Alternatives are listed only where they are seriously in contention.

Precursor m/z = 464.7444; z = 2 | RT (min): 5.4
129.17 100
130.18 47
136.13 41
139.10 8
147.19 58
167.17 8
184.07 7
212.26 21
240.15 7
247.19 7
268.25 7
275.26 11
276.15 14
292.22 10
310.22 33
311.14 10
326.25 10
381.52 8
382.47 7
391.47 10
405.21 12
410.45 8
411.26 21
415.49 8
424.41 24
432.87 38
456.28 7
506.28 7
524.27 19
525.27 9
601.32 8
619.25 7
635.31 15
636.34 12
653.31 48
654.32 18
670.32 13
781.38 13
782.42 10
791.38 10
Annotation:
ion	m/z
y1 +K	147.19
y2 +Y	310.22
y3 +T	411.26
y4 +L	524.27
y5 +E	653.31
y6 +K	781.38
y6^2+	391.47
b2 +M[Oxidation]K	276.15
b3 +E	405.21
b5 +LT	619.25
b6 +Y	782.42
y1-18	129.17
y2-18	292.22
y4-18	506.28
b5-18	601.32
immonium Y	136.13
y5 M+1	654.32
Ranked matches: {"M[Oxidation]KELTYK": 0.99}
PTMs: oxidation on M1
Molecular formula: C41H69N9O13S
Error: +0.7 ppm
Explained intensity: 59%
Bonds covered: 6 of 6
Neutral mass: 927.474 Da

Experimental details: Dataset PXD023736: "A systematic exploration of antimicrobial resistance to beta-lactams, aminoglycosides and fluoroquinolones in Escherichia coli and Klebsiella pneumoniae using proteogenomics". Sample organism: Escherichia coli. The peptides result from digestion with trypsin. How were the spectra acquired? On Orbitrap Fusion Lumos, using HCD. MS2 resolution: low (0.5 m/z tolerance).